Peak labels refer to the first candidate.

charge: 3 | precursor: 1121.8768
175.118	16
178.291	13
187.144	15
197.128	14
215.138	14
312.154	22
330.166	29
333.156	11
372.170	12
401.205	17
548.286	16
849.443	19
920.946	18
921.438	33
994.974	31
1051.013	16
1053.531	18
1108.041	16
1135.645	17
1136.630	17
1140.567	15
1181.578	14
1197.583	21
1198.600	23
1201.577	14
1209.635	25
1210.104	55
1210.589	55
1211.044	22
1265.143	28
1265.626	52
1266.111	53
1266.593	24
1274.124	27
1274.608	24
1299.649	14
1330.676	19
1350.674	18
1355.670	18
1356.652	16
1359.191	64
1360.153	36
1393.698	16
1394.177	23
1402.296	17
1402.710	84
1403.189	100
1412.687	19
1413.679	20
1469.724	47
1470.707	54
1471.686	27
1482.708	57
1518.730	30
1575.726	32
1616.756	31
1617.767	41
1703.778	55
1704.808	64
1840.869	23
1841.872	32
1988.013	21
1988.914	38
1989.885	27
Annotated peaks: 175.12 y1 +R, 548.29 y4 +LME, 849.44 y7 +TSL, 1053.53 y9 +GF, 1140.57 y10 +S, 1197.58 y11 +G, 1355.67 y13 +GT, 1412.69 y14 +G, 1469.72 y15 +G, 1616.76 y16 +F, 1703.78 y17 +S, 1840.87 y18 +H, 920.95 y18++, 1051.01 y20++ +IF, 215.14 b2 +LT, 330.17 b3 +D, 401.21 b4 +A, 1393.70 y27-NH3++, 197.13 b2-H2O, 312.15 b3-H2O, 187.14 a2, 333.16 internal QGF, 1413.68 y14 isotope, 1617.77 y16 isotope, 1841.87 y18 isotope
Call: LTDAC(cam)SGLQGFLIFHSFGGGTGSGFTSLLMER
How sure: 0.99
Lower-ranked matches: none
Bonds covered: 16 of 31; Source protein: Tubulin alpha-8 chain (Tuba8, Q9JJZ2); Location: 125-156; Protein's organism: Mus musculus

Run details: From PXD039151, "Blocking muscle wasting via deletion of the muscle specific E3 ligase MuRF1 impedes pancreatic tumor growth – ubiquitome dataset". Source organism: Mus musculus. Recorded for this sample: material: tibialis anterior muscle (pooled); extract: diGly (K-ε-GG) ubiquitin remnant peptide enrichment. Proteins were digested with trypsin. Acquisition details: instrument Orbitrap Fusion Lumos, fragmentation HCD.